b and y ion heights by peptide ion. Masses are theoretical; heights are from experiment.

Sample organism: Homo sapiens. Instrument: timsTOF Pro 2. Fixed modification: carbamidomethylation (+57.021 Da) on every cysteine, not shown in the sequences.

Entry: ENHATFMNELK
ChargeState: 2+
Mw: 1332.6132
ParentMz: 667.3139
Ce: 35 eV
mz: [260.197,381.152,452.189,503.282,553.237,700.305,781.391,831.345,882.439,953.476,1090.535]
intensity: [94,100,80,26,43,24,51,24,44,29,28]
label: ["y2+","b3+","b4+","y4+","b5+","b6+","y6+","b7+","y7+","y8+","y9+"]

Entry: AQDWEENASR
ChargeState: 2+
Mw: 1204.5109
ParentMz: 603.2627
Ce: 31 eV
mz: [262.151,315.130,333.188,447.231,501.209,576.274,630.252,705.316,759.294,891.396,1006.422,1134.481]
intensity: [19,7,37,35,24,52,13,76,7,49,100,6]
label: ["y2+","b3+","y3+","y4+","b4+","y5+","b5+","y6+","b6+","y7+","y8+","y9+"]

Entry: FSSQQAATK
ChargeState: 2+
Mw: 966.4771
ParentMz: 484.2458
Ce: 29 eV
mz: [235.108,248.160,319.198,390.235,450.198,518.293,578.257,646.352,720.331,733.384,820.416,821.379]
intensity: [16,4,27,27,29,40,4,13,9,100,44,8]
label: ["b2+","y2+","y3+","y4+","b4+","y5+","b5+","y6+","b7+","y7+","y8+","b8+"]